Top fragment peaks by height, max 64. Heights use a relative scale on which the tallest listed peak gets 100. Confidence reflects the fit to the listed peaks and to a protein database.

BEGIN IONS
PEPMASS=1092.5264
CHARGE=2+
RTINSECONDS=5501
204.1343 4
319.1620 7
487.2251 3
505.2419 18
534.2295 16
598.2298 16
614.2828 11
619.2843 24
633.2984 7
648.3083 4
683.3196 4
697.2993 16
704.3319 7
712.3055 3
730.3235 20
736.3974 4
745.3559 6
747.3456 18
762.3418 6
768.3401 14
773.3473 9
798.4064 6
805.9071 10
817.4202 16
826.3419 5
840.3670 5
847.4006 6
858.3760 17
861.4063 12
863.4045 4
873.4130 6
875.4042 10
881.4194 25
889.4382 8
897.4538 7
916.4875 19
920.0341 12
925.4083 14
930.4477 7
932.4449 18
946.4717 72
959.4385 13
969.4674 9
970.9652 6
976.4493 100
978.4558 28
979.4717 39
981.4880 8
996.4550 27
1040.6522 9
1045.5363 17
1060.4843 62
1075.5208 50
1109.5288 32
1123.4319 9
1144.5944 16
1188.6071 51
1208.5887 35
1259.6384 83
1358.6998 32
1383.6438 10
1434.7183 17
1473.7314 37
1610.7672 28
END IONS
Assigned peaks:
mz,ion
204.1343,y2
319.1620,y3
487.2251,y4-H2O
505.2419,y4
598.2298,int(PM[Oxidation]THD)
619.2843,y5
697.2993,int(PM[Oxidation]THDV)
730.3235,y6-NH3
747.3456,y6
762.3418,b7-CH4SO
805.9071,y14^2
826.3419,b7
858.3760,y7-NH3
861.4063,b8-CH4SO
875.4042,y7
925.4083,b8
932.4449,b9-CH4SO
946.4717,y17-CH4SO^2
959.4385,y8-NH3
969.4674,y17-H2O^2
976.4493,y8
978.4558,y17^2
996.4550,b9
1045.5363,b10-CH4SO
1075.5208,y9
1109.5288,b10
1144.5944,b11-CH4SO
1188.6071,y10
1208.5887,b11
1259.6384,y11
1358.6998,y12
1473.7314,y13
ID: IDPM[Oxidation]THDVALVTQQNWDGK, probability 0.99
Matched intensity: 67% | Bonds covered: 14 of 18 | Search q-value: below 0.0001 | Protein match: Putative thioredoxin (BN1205_038570, B6KPH1) | Organism: Toxoplasma gondii | Residues whose order the peaks leave open: I1-D2, P3-T5, G18-K19

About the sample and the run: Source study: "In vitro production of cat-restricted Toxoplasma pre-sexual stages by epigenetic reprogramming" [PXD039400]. Species listed for the study: Homo sapiens and Toxoplasma gondii RH. Recorded for this sample: strain: RH AP2XII-1 mAID / AP2XI-2 mAID; material: infected human foreskin fibroblast cells; genotype: AP2XII-1 and AP2XI-2 conditional double knockdown (auxin-inducible degron); treatment: indole-3-acetic acid (AP2 depletion); time: 48 h; medium: DMEM with 10% fetal bovine serum. The proteins underwent trypsin digestion. Measurements were performed with Q Exactive HF as the instrument.